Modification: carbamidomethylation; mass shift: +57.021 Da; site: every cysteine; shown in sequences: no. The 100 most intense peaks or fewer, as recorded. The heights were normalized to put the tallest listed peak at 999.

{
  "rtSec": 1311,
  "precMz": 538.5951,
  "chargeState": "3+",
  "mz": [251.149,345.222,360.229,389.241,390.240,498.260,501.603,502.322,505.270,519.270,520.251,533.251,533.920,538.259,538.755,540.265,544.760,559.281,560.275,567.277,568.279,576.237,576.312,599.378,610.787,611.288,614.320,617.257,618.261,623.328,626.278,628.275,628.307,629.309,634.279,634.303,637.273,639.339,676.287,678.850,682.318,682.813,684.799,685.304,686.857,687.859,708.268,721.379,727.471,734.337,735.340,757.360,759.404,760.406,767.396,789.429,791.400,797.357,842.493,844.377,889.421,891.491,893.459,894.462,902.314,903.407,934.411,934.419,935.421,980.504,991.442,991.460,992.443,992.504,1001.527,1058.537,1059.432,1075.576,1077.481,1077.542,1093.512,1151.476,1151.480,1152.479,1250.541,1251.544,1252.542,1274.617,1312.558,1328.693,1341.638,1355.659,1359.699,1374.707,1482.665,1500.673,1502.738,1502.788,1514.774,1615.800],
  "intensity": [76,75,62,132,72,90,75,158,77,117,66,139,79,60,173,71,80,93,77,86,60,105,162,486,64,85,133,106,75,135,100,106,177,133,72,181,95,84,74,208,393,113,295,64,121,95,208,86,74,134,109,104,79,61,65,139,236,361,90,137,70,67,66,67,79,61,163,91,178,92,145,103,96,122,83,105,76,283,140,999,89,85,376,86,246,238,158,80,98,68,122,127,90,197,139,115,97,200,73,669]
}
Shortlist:
* HIIVCGHYNCGGVK	0.99
Formula: C69H108N22O19S2
Mass error: +2.0 ppm
Residues the ladder does not order: H1-I2
What each peak is: b2 251.149 | y4 360.229 | y5 520.251 | y10^2+ 576.237 | y11-17^2+ 617.257 | b5 623.328 | y6 634.303 | b12-17^2+ 676.287 | y12^2+ 682.318 | b12^2+ 684.799 | b12^2+ M+1 685.304 | b13^2+ 734.337 | y7 797.357 | y8 934.419 | y9 991.442 | y9 M+1 992.443 | b9-17 1077.481 | y10 1151.476 | y10 M+1 1152.479 | y11 1250.541 | y11 M+1 1251.544 | y11 M+2 1252.542

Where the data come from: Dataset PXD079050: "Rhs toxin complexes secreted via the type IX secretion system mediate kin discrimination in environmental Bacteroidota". The sample originates from Chryseobacterium nematophagum. Sample details: material: culture supernatant (secreted proteins); time: overnight culture; extract: TCA precipitation. Enzyme used for proteolysis: trypsin. These spectra were measured on timsTOF HT.